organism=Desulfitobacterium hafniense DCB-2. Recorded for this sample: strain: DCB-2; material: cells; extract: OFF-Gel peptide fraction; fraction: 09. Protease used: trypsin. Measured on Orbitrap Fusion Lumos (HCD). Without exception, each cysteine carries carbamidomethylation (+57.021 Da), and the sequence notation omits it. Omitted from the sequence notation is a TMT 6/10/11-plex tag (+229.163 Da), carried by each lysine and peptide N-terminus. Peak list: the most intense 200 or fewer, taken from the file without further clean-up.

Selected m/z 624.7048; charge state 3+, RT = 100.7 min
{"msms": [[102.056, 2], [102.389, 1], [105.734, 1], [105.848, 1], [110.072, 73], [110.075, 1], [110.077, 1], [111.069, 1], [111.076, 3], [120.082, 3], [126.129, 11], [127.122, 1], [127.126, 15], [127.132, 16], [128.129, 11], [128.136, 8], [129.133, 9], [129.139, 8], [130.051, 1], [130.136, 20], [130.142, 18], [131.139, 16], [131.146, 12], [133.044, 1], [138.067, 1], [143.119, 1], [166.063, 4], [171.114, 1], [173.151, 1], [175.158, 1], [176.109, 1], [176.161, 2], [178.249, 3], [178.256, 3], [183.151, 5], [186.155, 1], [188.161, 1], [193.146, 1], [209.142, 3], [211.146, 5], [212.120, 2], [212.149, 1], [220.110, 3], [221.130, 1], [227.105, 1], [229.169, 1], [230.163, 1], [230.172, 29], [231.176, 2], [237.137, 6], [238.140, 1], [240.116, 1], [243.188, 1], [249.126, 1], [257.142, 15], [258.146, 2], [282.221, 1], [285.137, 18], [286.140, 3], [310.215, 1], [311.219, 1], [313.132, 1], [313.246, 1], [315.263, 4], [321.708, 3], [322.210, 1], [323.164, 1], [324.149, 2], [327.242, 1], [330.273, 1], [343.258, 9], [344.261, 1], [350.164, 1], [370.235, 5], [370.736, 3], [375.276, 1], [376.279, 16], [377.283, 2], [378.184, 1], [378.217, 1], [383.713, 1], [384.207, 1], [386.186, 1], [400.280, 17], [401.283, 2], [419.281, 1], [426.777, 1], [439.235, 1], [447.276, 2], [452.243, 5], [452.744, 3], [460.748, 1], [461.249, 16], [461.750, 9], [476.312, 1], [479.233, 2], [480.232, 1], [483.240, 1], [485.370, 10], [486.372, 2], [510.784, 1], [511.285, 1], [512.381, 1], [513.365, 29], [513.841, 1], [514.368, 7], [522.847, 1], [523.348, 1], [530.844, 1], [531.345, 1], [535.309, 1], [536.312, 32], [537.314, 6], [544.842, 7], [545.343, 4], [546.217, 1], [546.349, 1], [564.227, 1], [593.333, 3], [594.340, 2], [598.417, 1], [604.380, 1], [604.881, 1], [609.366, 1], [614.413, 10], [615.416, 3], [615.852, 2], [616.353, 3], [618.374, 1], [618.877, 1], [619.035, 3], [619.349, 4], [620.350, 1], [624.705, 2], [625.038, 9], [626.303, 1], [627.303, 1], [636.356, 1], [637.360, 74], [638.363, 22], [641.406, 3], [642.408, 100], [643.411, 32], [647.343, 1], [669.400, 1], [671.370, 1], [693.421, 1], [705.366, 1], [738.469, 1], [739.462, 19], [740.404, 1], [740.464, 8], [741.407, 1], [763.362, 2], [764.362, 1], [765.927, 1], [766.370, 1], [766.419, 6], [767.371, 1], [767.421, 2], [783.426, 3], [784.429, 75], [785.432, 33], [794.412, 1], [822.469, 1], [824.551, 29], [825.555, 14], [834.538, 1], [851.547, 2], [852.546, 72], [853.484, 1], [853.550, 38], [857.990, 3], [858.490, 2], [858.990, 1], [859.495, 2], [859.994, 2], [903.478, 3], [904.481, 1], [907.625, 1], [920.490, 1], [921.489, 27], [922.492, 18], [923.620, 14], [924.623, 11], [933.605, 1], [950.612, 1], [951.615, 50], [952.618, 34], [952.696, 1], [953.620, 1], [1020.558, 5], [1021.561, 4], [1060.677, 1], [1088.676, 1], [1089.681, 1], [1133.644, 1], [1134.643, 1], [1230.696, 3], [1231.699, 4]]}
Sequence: LGIEPLVHFTCK (prob. 99%)
Modifications: only the fixed ones
Elemental formula: C81[13C]8H144N18[15N]2O21S
Peak annotations: 376.279 [y_1], 536.312 [y_2], 637.360 [y_3], 784.429 [y_4], 921.489 [y_5], 461.249 [y_5++], 1020.558 [y_6], 510.784 [y_6++], 1133.644 [y_7], 1230.696 [y_8], 615.852 [y_8++], 343.258 [b_1], 400.280 [b_2], 513.365 [b_3], 642.408 [b_4], 739.462 [b_5], 852.546 [b_6], 951.615 [b_7], 1088.676 [b_8], 544.842 [b_8++], 618.374 [b_9++], 619.349 [y_3-H2O], 766.419 [y_4-H2O], 383.713 [y_4-H2O++], 384.207 [y_4-NH3++], 903.478 [y_5-H2O], 452.243 [y_5-H2O++], 671.370 [y_9-H2O++], 834.538 [b_6-H2O], 933.605 [b_7-H2O], 609.366 [b_9-H2O++], 315.263 [a_1], 485.370 [a_3], 614.413 [a_4], 824.551 [a_6], 923.620 [a_7], 1060.677 [a_8], 619.035 [precursor-NH3+++], 624.705 [precursor+++], 143.119 [internal-GI-CO], 171.114 [internal-GI], 183.151 [internal-PL-CO], 209.142 [internal-VH-CO], 211.146 [internal-PL], 221.130 [internal-FT-CO], 227.105 [internal-EP], 237.137 [internal-VH], 249.126 [internal-FT], 257.142 [internal-HF-CO], 285.137 [internal-HF], 310.215 [internal-PLV], 386.186 [internal-HFT], 447.276 [internal-PLVH], 546.217 [internal-HFTC], 102.056 [E immonium], 110.072 [H immonium], 120.082 [F immonium], 133.044 [C(cam) immonium], 230.172 [intact tag], 126.129 [reporter ion], 127.122 [reporter ion], 127.126 [reporter ion], 127.132 [reporter ion], 128.129 [reporter ion], 128.136 [reporter ion], 129.133 [reporter ion], 129.139 [reporter ion], 130.136 [reporter ion], 130.142 [reporter ion], 131.139 [reporter ion], 131.146 [reporter ion], 212.149 [internal-PL iso1], 231.176 [intact tag iso1], 238.140 [internal-VH iso1], 258.146 [internal-HF-CO iso1], 286.140 [internal-HF iso1], 311.219 [internal-PLV iso1], 344.261 [b_1 iso1], 377.283 [y_1 iso1], 401.283 [b_2 iso1], 452.744 [y_5-H2O++ iso1], 461.750 [y_5++ iso1], 486.372 [a_3 iso1], 511.285 [y_6++ iso1], 514.368 [b_3 iso1], 537.314 [y_2 iso1], 545.343 [b_8++ iso1], 615.416 [a_4 iso1], 616.353 [y_8++ iso1], 618.877 [b_9++ iso1], 620.350 [y_3-H2O iso1], 638.363 [y_3 iso1], 643.411 [b_4 iso1], 740.464 [b_5 iso1], 767.421 [y_4-H2O iso1], 785.432 [y_4 iso1], 825.555 [a_6 iso1], 853.550 [b_6 iso1], 904.481 [y_5-H2O iso1], 922.492 [y_5 iso1], 924.623 [a_7 iso1], 952.618 [b_7 iso1], 953.620 [b_7 iso2], 1021.561 [y_6 iso1], 1089.681 [b_8 iso1], 1134.643 [y_7 iso1], 1231.699 [y_8 iso1]